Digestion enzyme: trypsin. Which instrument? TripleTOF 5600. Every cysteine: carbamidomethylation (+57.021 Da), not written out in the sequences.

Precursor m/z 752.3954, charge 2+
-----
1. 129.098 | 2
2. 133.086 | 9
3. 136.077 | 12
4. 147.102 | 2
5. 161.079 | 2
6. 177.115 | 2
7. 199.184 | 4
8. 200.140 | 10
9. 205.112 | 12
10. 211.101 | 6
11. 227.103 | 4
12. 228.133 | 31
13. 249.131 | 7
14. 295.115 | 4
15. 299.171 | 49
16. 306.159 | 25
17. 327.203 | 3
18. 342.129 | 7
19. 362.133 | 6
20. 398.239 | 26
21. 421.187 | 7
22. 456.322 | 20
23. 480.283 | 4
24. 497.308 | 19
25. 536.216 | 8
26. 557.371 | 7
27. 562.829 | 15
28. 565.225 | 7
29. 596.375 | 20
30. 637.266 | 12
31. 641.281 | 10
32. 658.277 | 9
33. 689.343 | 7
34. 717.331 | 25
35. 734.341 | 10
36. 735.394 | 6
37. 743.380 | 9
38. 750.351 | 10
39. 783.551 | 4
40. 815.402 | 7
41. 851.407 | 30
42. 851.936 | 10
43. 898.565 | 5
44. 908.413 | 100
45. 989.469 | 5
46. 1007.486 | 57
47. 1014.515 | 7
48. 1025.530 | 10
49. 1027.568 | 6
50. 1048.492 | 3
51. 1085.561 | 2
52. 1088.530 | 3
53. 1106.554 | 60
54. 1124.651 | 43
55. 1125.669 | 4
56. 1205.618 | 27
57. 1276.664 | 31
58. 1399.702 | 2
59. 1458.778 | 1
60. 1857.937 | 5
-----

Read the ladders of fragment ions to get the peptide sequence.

The neutral mass is 1502.776 Da for the 2+ precursor at m/z 752.3954.

The y series goes from the C-terminus, and its starting value is water plus a proton (19.018):
y2 306.159: +287.141 = a gap that could be M + R, or T + W
y3 421.187: +115.028 = D
y4 536.216: +115.029 = D
y5 637.266: +101.050 = T
y6 750.351: +113.085 = L/I
y7 851.407: +101.056 = T
y8 908.413: +57.006 = G
y9 1007.486: +99.073 = V
y10 1106.554: +99.068 = V
y11 1205.618: +99.064 = V
y12 1276.664: +71.046 = A
The last y ion falls 227.12 short of MH+, which corresponds to a gap that could be A + R, or L/I + N, or Q + V

Start at 1.007 (a proton) and follow the b series from the N-terminus:
b2 228.133: +227.126 = a gap that could be A + R, or L/I + N, or Q + V
b3 299.171: +71.038 = A
b4 398.239: +99.068 = V
b5 497.308: +99.069 = V
b6 596.375: +99.067 = V

So far the sequence reads [227.126 Da]AVVVGTLTDD[287.141 Da], with masses in place of the unread parts. L stands for leucine or isoleucine, which have the same mass.

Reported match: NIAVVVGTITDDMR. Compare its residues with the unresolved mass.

227.126 = NI (calculated 227.127)
287.141 = MR (calculated 287.142)
Calculated mass 1502.776 Da; observed 1502.776 Da.

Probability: 99%
Annotated peaks:
* 200.140 = a2
* 228.133 = b2
* 299.171 = b3
* 306.159 = y2
* 398.239 = b4
* 421.187 = y3
* 480.283 = b5-NH3
* 497.308 = b5
* 536.216 = y4
* 596.375 = b6
* 637.266 = y5
* 743.380 = precursor-H2O(2+)
* 750.351 = y6
* 851.407 = y7
* 908.413 = y8
* 989.469 = y9-H2O
* 1007.486 = y9
* 1088.530 = y10-H2O
* 1106.554 = y10
* 1205.618 = y11
* 1276.664 = y12